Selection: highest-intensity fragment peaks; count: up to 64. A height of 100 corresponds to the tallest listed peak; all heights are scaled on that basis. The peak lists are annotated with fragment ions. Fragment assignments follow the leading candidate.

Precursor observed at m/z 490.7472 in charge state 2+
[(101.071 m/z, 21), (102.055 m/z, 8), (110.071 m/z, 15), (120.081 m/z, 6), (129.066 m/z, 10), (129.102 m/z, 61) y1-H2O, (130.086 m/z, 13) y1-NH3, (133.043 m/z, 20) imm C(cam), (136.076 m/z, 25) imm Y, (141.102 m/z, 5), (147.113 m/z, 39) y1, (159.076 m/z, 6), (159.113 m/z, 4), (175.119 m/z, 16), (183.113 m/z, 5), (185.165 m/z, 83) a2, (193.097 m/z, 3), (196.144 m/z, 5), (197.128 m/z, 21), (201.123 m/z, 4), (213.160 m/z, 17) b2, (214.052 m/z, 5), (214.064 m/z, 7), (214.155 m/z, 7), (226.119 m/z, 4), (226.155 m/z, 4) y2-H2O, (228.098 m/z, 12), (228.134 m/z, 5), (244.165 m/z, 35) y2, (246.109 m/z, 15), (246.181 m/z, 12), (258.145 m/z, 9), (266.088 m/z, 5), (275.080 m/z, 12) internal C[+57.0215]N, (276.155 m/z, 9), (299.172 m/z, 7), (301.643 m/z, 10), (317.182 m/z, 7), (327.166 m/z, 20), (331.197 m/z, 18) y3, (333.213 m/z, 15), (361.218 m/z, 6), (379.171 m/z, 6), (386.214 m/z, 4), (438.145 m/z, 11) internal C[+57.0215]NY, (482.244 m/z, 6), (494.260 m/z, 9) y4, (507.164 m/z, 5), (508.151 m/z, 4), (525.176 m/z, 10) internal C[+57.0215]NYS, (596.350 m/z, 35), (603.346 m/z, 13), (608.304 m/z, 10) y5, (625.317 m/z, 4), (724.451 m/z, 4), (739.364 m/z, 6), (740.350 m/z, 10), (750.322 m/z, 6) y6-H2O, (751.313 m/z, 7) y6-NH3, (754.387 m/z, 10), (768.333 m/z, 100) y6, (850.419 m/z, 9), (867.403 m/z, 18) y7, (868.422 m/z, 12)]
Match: LVC[+57.0215]NYSPK
Est. probability: 99%
Competing matches: none
Modified residues: carbamidomethylation on C3 | Calculated monoisotopic mass: 979.4797 Da | Mass error: +0.1 ppm | Intensity explained: 55% | Backbone bonds with an ion: 7 of 7 | Residues whose order the peaks leave open: none

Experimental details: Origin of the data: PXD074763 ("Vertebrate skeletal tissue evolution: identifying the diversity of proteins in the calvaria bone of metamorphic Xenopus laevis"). Origin (species): Xenopus laevis. Recorded for this sample: material: calvaria bone (frontoparietal); time: stage NF60 (metamorphic tadpole). The peptides come from proteins digested with trypsin. Recorded on Q Exactive HF-X. Charge deconvolution was applied to those fragments whose charge was readable.